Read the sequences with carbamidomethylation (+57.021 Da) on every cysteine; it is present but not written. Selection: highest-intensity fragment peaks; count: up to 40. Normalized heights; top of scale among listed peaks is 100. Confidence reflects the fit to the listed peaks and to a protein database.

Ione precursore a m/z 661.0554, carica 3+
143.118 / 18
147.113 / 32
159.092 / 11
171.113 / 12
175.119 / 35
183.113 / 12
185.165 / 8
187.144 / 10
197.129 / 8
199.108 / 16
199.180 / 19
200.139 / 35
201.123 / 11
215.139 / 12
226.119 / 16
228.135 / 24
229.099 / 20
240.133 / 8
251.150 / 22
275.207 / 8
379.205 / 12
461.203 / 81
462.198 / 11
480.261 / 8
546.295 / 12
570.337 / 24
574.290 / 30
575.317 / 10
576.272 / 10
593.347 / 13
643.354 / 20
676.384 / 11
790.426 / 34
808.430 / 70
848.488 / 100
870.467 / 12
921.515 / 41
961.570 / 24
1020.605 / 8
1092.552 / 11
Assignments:
  147.11 y1 +K
  275.21 y2 +K
  848.49 y7
  961.57 y8 +I
  251.15 b2 +LH
  379.21 b3 +Q
  808.43 b7
  921.52 b8 +I
  676.38 b6-H2O
  790.43 b7-H2O
  171.11 PT-CO internal
  187.14 TL-CO internal
  197.13 TL-H2O internal
  199.11 PT internal
  200.14 NI-CO internal
  215.14 TL internal
  228.14 NI internal
  461.20 PTFD internal
  574.29 PTFDI internal
Interpretation: LHQTLTNIVIPTFDIKK (0.99)
Modified residues: none
Theoretical neutral mass: 1980.1408 Da
Error: +1.8 ppm
Share of listed intensity explained: 66%
Cleavages seen: 8 of 16
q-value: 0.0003
Neutral mass: 1980.144 Da
Order not fixed by the main ion series: L1-H2, T4-N7, P11-I15

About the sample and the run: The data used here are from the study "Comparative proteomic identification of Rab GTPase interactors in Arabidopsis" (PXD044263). Species of origin: Arabidopsis thaliana. Conditions of this sample: strain: Col-0; material: roots; treatment: naphthyl acetic acid; dose: 5 µM; time: 3 days after treatment (17 days growth); medium: 0.3x Murashige and Skoog, 1% sucrose, liquid; extract: anti-GFP co-immunoprecipitation of crosslinked microsomes. The digest was prepared with trypsin. The data come from Q Exactive.